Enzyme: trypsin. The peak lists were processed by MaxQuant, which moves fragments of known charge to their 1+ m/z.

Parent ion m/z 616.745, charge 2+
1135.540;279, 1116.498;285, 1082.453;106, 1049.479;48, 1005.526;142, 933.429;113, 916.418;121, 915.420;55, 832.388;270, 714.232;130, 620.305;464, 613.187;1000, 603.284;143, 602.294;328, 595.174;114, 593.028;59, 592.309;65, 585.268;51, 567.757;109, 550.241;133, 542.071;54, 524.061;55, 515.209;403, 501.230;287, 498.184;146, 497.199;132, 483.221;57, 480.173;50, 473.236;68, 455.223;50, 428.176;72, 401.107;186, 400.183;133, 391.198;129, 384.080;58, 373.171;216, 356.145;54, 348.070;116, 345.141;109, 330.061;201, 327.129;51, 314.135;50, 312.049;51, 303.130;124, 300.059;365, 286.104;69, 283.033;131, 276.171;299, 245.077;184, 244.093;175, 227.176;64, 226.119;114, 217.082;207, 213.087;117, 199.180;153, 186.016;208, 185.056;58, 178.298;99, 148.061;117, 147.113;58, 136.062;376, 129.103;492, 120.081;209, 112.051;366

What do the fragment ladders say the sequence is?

The precursor ion (m/z 616.745, charge 2+) has a neutral mass of 1231.475 Da.

y ions in order from the C-terminus, measured from water plus a proton (19.018):
y1 186.016: +166.998 = S(+79.97)
y2 300.059: +114.043 = N
y3 401.107: +101.048 = T
y5 613.187: +212.080 = a gap, perhaps D + P
y6 714.232: +101.045 = T
Mass difference, last y ion to MH+: 518.25 = an open gap

Reading from the N-terminal end, the b series starts at a proton (1.007):
b2 276.171: +275.164 = a gap, perhaps F + K
b3 391.198: +115.027 = D
b5 620.305: +229.107 = a gap, perhaps Q + T
b7 832.388: +212.083 = a gap, perhaps D + P
b8 933.429: +101.041 = T
Step from the last b ion to MH+ less water: 281.04 = an open gap

The complement of y 714.232 lies 128.06 from b 391.198: Q

From these steps alone: <gap 275.164>DQT<gap 212.083>TNS[Phospho].

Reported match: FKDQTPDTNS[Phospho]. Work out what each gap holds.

FK weighs 275.163, for the gap of 275.164.
PD weighs 212.080, for the gap of 212.083.
Whole peptide: calculated 1231.476 Da, measured 1231.475.

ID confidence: confident, 98%
Assigned peaks: {"120.081": "immonium F", "186.016": "y1", "213.087": "int(PD)", "217.082": "int(DT)", "244.093": "int(DQ)", "276.171": "b2", "283.033": "y2-17", "300.059": "y2", "303.130": "y3-98", "314.135": "int(TPD)", "327.129": "int(DQT-18)", "345.141": "int(DQT)", "384.080": "y3-17", "391.198": "b3", "401.107": "y3", "428.176": "int(PDTN)", "473.236": "int(KDQT)", "515.209": "y5-98", "567.757": "precursor-98(2+)", "592.309": "a5", "595.174": "y5-18", "602.294": "b5-18", "603.284": "b5-17", "613.187": "y5", "620.305": "b5", "714.232": "y6", "832.388": "b7", "915.420": "b8-18", "933.429": "b8"}